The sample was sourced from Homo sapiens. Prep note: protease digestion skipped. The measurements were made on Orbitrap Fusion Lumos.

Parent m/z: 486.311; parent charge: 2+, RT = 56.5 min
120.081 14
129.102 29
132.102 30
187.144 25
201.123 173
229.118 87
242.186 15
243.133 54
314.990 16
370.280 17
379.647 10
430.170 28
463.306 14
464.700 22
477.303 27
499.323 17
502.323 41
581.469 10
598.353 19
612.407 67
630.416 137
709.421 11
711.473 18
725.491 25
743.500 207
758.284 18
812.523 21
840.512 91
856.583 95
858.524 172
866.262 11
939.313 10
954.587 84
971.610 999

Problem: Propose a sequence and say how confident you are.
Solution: DLLKKLEL (confidence 98%)

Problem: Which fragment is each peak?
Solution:
971.610,parent
743.500,y6
201.123,a2
630.416,y5
856.583,y7
840.512,b7
229.118,b2
612.407,y5-H2O
243.133,y2-H2O
502.323,y4
132.102,y1
477.303,parent-H2O(2+)
725.491,y6-H2O
812.523,a7
711.473,b6
370.280,int LKK
499.323,int KKLE
242.186,int LK

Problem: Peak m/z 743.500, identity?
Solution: The identity of the m/z 743.500 peak is y6: the last 6 residues (LKKLEL), charge 1+.